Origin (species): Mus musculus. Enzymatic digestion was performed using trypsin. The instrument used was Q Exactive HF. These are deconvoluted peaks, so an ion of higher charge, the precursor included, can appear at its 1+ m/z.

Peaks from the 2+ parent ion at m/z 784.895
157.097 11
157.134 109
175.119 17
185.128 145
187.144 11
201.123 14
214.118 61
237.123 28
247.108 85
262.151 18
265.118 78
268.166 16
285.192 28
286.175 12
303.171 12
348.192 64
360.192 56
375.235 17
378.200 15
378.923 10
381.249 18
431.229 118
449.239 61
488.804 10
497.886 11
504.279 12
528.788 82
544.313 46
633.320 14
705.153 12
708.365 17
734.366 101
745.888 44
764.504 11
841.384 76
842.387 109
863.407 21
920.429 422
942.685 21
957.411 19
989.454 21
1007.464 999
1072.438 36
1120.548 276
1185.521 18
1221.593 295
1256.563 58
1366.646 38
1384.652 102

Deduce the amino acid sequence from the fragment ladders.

The uncharged mass of the precursor at m/z 784.895 (2+) is 1567.775 Da.

y series | from C-terminus | start H2O + H+ (19.018):
y1 175.119: +156.101 = R
y2 262.151: +87.032 = S
y3 375.235: +113.084 = L/I
y4 504.279: +129.044 = E
y5 633.320: +129.041 = E
y6 734.366: +101.046 = T
y7 863.407: +129.041 = E
y8 920.429: +57.022 = G
y9 1007.464: +87.035 = S
y10 1120.548: +113.084 = L/I
y11 1221.593: +101.045 = T
y12 1384.652: +163.059 = Y
Interval from the last y ion to the full peptide (MH+): 184.13 = maybe A + L/I; order not shown

b series from the N-terminal end, starting value H+ (1.007):
b2 185.128: +184.121 = maybe A + L/I; order not shown
b3 348.192: +163.064 = Y
b4 449.239: +101.047 = T

From these steps alone: (184.121 Da)YTLSGETEELSR. L stands for leucine or isoleucine, which have the same mass.

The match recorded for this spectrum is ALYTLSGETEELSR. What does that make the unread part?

AL accounts for the 184.121 gap (calc. 184.121).
Whole peptide: calculated 1567.773 Da, measured 1567.775.

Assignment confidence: 99%
Peaks accounted for:
157.134  a2
175.119  y1
185.128  b2
201.123  LS internal
237.123  YT-CO internal
247.108  YT-H2O internal
262.151  y2
265.118  YT internal
348.192  b3
360.192  LYT-H2O internal
375.235  y3
378.200  LYT internal
431.229  b4-H2O
449.239  b4
504.279  y4
544.313  b5-H2O
633.320  y5
734.366  y6
863.407  y7
920.429  y8
989.454  y9-H2O
1007.464  y9
1120.548  y10
1221.593  y11
1366.646  y12-H2O
1384.652  y12